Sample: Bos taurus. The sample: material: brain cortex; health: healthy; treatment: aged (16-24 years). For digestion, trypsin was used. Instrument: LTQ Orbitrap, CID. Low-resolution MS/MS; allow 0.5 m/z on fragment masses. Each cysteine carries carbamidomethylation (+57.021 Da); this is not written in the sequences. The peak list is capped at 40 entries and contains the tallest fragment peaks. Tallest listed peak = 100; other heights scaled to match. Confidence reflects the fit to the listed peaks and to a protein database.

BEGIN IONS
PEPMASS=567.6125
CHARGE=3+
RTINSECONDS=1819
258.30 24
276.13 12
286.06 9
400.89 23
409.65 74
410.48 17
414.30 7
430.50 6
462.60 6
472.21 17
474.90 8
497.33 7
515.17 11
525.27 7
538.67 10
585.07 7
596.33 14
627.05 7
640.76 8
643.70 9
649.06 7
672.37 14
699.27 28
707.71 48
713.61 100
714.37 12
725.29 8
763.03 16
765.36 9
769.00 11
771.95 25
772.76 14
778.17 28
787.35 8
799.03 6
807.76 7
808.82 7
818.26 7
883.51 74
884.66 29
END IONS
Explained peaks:
y2 276.13
y6++ 409.65
y11+++ 472.21
b5-H2O 525.27
b10++ 585.07
y5-NH3 672.37
y11++ 707.71
b12++ 713.61
y12-H2O++ 763.03
b13-H2O++ 769.00
y12++ 771.95
b13++ 778.17
y13++ 807.76
y6 818.26
b8 883.51
b8 iso1 884.66
Top candidate: SAEVRPQDERQEEK
Probability: 99%
Chemical formula: C68H113N23O28; Theoretical neutral mass: 1699.8125 Da; Precursor error: +1.8 ppm; Share of listed intensity explained: 64%; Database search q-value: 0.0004; Protein's organism: Bos taurus; Measured neutral mass: 1699.816 Da